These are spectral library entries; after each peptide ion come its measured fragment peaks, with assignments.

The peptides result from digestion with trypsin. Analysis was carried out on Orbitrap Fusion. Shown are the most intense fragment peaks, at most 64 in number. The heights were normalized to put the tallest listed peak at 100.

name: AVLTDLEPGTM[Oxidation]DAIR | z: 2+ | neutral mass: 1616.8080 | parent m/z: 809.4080
ProductMz | Intensity (%) | Ion
:-: | :-: | :-:
120.080 | 14 | 
129.102 | 8 | 
136.075 | 14 | 
143.117 | 12 | a2
147.112 | 6 | 
157.132 | 10 | int(AI-CO)
171.112 | 28 | b2
173.089 | 5 | 
173.127 | 6 | 
175.118 | 11 | y1
185.128 | 12 | int(AI)
201.122 | 13 | 
215.139 | 9 | int(LT)
227.102 | 7 | int(EP)
243.130 | 7 | 
268.164 | 54 | 
286.175 | 23 | 
330.164 | 9 | int(LTD)
367.234 | 10 | b4-H2O
375.232 | 10 | 
482.257 | 9 | b5-H2O
490.256 | 8 | 
732.915 | 9 | 
747.175 | 9 | 
876.423 | 100 | y8
1005.466 | 23 | y9
1118.559 | 12 | y10
1159.601 | 10 | 
1233.597 | 38 | y11
1334.622 | 14 | y12
//
Posterior probability: 98%

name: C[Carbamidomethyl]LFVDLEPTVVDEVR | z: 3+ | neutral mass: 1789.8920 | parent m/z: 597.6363
ProductMz | Intensity (%) | Ion
:-: | :-: | :-:
124.085 | 20 | 
141.101 | 10 | 
144.062 | 14 | 
147.058 | 10 | 
154.144 | 11 | 
171.112 | 17 | 
175.119 | 19 | y1
181.096 | 15 | 
243.154 | 100 | 
246.126 | 78 | a2
274.121 | 24 | b2
274.187 | 23 | y2
403.227 | 21 | y3
421.187 | 20 | b3
518.254 | 19 | y4
617.323 | 71 | y5
635.289 | 21 | b5
716.392 | 28 | y6
743.429 | 24 | 
747.624 | 19 | 
817.434 | 28 | y7
896.478 | 25 | y8-H2O
914.492 | 80 | y8
//
Posterior probability: 99%